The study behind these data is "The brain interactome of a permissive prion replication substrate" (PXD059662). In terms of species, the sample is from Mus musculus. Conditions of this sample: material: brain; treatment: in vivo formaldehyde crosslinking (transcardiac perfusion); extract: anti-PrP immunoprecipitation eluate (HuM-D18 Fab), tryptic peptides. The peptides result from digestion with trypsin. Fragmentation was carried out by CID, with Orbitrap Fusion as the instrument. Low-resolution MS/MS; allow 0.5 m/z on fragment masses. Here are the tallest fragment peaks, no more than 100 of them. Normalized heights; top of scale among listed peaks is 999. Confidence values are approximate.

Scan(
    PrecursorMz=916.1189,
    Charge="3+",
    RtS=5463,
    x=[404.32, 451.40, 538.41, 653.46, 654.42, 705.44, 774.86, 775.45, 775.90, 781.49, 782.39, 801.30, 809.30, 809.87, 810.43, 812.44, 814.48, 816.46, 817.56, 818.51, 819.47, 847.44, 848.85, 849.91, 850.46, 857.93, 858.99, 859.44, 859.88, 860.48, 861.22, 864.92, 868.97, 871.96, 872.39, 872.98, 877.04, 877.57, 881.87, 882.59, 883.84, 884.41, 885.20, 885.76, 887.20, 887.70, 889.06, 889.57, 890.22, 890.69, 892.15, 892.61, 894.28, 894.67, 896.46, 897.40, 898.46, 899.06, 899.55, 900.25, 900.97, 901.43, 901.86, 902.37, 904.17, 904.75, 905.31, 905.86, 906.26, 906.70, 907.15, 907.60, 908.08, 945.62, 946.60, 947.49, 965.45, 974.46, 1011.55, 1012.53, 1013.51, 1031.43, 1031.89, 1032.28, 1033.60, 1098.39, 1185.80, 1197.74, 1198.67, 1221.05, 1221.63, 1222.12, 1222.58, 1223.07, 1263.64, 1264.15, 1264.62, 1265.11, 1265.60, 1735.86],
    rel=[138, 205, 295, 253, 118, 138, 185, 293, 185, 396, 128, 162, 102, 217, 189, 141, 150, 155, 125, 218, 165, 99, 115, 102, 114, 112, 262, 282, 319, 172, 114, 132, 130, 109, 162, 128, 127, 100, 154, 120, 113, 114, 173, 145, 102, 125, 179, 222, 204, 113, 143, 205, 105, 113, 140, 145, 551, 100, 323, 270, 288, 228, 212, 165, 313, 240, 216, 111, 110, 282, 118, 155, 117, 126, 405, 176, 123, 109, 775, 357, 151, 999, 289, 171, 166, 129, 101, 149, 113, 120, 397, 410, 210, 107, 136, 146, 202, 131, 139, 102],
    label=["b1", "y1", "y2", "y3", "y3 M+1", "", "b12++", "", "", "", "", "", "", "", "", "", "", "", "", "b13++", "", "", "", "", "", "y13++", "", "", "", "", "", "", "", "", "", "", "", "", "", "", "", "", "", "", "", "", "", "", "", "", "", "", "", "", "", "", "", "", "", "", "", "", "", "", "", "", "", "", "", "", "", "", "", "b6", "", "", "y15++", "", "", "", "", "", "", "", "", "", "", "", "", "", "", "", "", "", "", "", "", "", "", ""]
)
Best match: (itraq8)-VDNALQSGN(deam)SQESVTEQ(deam)DSK(itraq8)
Confidence in the match: 20%
Other contenders: (itraq8)-VDNALQSGNSQ(deam)ESVTEQ(deam)DSK(itraq8) - 15%; (itraq8)-VDNALQSGN(deam)SQ(deam)ESVTEQDSK(itraq8) - 10%; (itraq8)-VDN(deam)ALQSGN(deam)SQESVTEQDSK(itraq8) - 10%